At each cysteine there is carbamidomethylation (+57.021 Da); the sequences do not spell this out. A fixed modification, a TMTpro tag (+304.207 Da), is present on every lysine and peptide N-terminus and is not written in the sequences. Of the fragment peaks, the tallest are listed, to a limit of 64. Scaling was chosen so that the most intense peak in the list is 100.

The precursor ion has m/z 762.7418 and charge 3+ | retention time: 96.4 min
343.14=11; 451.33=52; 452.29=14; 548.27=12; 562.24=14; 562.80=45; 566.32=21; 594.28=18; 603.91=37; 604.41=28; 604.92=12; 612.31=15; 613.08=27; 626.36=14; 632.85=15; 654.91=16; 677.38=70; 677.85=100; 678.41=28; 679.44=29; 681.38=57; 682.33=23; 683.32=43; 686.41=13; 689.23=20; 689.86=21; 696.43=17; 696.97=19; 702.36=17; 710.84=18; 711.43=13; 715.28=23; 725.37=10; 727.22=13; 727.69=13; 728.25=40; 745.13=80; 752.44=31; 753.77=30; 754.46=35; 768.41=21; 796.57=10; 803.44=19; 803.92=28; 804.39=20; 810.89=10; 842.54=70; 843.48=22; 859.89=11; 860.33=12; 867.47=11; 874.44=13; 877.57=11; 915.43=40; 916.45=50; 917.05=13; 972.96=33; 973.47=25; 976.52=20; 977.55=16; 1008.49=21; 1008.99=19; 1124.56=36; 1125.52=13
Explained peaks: 451.33 is y(1), 566.32 is y(2), 681.38 is y(3), 752.44 is y(4), 915.43 is y(5), 877.57 is b(6), 976.52 is b(7), 562.80 is b(8)++, 613.08 is b(9)++, 686.41 is b(10)++, 803.92 is b(12)++, 603.91 is b(9)-H2O++, 677.38 is b(10)-H2O++, 452.29 is y(1) M+1, 682.33 is y(3) M+1, 977.55 is b(7) M+1
Matches:
- LSGSDLVFTFYADDK	0.99
Elemental formula: C93[13C]14H162N18[15N]4O32
Theoretical neutral mass: 2285.2077 Da
Matched intensity: 30%
Bonds covered: 9 of 14
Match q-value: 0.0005
Protein match: Putative ABC transporter, periplasmic iron-siderophore binding protein (KY5_7488c, A0A291QLW3)
Position in protein: 272-286
Taxon: Streptomyces formicae

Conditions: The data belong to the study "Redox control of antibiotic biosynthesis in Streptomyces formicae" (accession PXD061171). Sample source (organism): Streptomyces formicae. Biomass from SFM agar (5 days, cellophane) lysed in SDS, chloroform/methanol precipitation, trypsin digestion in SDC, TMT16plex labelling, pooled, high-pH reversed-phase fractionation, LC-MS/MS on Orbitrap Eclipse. Enzyme used for proteolysis: trypsin. Spectra were acquired by CID fragmentation; the instrument was Orbitrap Eclipse. MS2 resolution: low (0.5 m/z tolerance).